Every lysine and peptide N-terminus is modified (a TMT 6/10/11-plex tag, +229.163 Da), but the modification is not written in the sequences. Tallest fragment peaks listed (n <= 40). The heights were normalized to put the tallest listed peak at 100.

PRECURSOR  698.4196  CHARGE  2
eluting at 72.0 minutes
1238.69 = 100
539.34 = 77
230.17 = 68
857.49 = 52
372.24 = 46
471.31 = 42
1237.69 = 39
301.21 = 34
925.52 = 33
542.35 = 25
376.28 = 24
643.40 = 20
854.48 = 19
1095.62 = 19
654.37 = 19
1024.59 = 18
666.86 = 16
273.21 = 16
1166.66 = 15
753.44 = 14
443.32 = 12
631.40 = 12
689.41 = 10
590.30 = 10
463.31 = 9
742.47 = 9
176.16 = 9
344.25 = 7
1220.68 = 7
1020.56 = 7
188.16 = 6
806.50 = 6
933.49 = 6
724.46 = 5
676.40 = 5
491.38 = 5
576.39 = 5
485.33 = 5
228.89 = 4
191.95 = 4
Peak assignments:
cleaved tag: 230.17
a1: 273.21
b1: 301.21
a2: 344.25
b2: 372.24
y1: 376.28
a3: 443.32
b3: 471.31
y2: 539.34
b4: 542.35
b5: 643.40
y3: 654.37
parent-H2O 2+: 689.41
b6-H2O: 724.46
b6: 742.47
y4: 753.44
y5: 854.48
b7: 857.49
y6: 925.52
b8: 1020.56
y7: 1024.59
y8: 1095.62
Call: AAVATVDYK, probability 99%
Modifications: only the fixed ones
Formula: C58[13C]8H108N12[15N]2O18
Precursor error: +5.1 ppm
Intensity explained: 69%
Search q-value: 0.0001
Precursor neutral mass: 1394.825 Da
Order not fixed by the main ion series: none

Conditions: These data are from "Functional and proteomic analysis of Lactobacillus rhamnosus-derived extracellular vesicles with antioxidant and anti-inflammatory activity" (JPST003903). The specimen is from Lacticaseibacillus rhamnosus. The study compares the proteomes of naturally secreted extracellular vesicles (EVs) and artificially generated cell-derived vesicles (CDVs) from a water kefir isolate of Lactobacillus rhamnosus. The vesicle types were also compared in antioxidant and anti-inflammatory cell assays. Six samples were TMT 6-plex labelled and pooled into one LC-MS/MS run. Conditions of this sample: strain: BS-Pro-8 (KCTC 15876BP); material: bacterial vesicles (extracellular vesicles and cell-derived vesicles, pooled); method: TMT 6-plex, nano-LC C18, Orbitrap Exploris 480; tmt channels: extracellular vesicles and cell-derived vesicles. Protein digestion was performed with trypsin. The fragments were produced by HCD.